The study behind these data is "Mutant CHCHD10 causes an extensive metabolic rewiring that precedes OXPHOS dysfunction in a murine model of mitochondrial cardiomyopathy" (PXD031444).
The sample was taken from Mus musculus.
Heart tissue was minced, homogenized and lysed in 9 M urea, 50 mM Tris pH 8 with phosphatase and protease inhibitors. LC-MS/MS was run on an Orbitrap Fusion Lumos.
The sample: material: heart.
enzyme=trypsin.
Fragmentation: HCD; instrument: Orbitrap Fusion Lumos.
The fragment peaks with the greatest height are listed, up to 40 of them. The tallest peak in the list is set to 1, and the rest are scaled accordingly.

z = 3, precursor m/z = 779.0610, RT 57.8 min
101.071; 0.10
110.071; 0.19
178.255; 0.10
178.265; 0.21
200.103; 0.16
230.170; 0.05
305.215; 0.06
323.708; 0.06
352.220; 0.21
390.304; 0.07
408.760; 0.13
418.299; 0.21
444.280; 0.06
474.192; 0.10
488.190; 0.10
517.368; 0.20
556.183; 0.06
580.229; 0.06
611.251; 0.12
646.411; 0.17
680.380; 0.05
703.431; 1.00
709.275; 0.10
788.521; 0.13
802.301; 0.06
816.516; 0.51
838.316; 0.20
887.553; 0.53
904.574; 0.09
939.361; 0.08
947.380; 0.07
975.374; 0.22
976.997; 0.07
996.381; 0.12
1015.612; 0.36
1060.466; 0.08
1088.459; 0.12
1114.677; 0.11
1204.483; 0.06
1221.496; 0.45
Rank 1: [+304.2071]-LVEGLAQVPQGHC[+57.0215]EEHLD
Reliability: 99%
Lower-ranked matches: nothing close
Modifications: a TMTpro tag on the N-terminus and carbamidomethylation on C13; Chemical formula: C94[13C]7H160N26[15N]2O33S; Theoretical neutral mass: 2334.1599 Da; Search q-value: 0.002; Organism: Mus musculus; Measured neutral mass: 2334.161 Da; Peptide ends: one end was not made by the enzyme; Order taken from the database: P9-Q10, C13-D18
Peak identities:
101.071: immonium Q
110.071: immonium H
200.103: AQ internal
305.215: intact tag
390.304: a1
418.299: b1
517.368: b2
556.183: HC[+57.0215]EE internal
580.229: PQGHC[+57.0215] internal
611.251: y10^2+
646.411: b3
703.431: b4
709.275: PQGHC[+57.0215]E internal
788.521: a5
802.301: y6
816.516: b5
887.553: b6
939.361: y7
996.381: y8
1015.612: b7
1114.677: b8
1221.496: y10